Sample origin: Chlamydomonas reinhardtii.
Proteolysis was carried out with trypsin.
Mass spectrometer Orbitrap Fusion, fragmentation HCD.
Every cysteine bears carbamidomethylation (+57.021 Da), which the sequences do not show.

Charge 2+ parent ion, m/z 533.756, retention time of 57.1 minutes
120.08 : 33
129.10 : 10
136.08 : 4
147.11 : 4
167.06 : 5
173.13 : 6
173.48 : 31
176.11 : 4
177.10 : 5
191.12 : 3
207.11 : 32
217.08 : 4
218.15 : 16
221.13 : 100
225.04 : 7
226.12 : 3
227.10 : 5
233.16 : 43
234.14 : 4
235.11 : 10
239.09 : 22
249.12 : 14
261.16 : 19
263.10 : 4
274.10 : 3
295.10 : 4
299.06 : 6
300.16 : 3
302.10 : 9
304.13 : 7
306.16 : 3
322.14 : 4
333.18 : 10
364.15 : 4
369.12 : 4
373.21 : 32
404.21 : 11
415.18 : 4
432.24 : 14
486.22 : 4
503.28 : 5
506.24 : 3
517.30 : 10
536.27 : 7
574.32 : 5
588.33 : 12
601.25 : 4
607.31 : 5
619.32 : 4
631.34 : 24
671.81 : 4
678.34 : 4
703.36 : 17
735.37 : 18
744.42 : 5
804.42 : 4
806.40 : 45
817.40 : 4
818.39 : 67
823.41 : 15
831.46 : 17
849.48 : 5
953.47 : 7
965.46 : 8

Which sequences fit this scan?
TFN[Deamidated]DALADAK 99%

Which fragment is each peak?
120.08 -> immonium F; 129.10 -> y1-H2O; 147.11 -> y1; 218.15 -> y2; 221.13 -> a2; 249.12 -> b2; 300.16 -> int(DAL); 302.10 -> int(N[Deamidated]DA); 333.18 -> y3; 364.15 -> b3; 404.21 -> y4; 415.18 -> int(N[Deamidated]DAL); 517.30 -> y5; 588.33 -> y6; 703.36 -> y7; 818.39 -> y8; 965.46 -> y9

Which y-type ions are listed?
y1, y2, y3, y4, y5, y6, y7, y8 and y9.

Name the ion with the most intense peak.
m/z 221.13, ion a2, the first 2 residues (TF), charge 1+, minus CO.